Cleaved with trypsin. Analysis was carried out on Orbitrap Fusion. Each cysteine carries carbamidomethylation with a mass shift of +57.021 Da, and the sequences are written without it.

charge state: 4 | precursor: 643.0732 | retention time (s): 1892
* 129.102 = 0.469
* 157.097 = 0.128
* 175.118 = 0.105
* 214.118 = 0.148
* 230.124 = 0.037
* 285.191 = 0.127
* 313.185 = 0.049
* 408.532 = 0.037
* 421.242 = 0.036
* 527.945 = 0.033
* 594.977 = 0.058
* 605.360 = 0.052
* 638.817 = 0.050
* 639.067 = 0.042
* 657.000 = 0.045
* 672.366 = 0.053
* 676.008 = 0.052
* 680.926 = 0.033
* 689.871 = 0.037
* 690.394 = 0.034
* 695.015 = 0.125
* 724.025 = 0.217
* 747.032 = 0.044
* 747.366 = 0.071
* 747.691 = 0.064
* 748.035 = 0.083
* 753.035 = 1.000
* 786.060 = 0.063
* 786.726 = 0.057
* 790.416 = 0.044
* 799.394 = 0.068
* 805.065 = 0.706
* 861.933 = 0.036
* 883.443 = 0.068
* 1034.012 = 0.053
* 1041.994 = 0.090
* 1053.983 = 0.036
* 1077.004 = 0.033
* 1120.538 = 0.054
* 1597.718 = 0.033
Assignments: 129.102 [a2], 157.097 [b2], 175.118 [y1], 214.118 [b3], 285.191 [a4], 313.185 [b4], 594.977 [y15+++], 605.360 [y10++], 638.817 [parent-NH3++++], 639.067 [parent-NH3++++ iso1], 657.000 [y16+++], 672.366 [y6], 676.008 [y17+++], 695.015 [y18+++], 724.025 [y19+++], 753.035 [y20+++], 786.060 [y21+++], 790.416 [y13-NH3++], 805.065 [y22+++], 883.443 [y15-NH3++], 1120.538 [y20-NH3++]
Assignment: GVGVSSGGWGEEEERKPRPIGTER (prob. 0.90)
Mass error: -1.7 ppm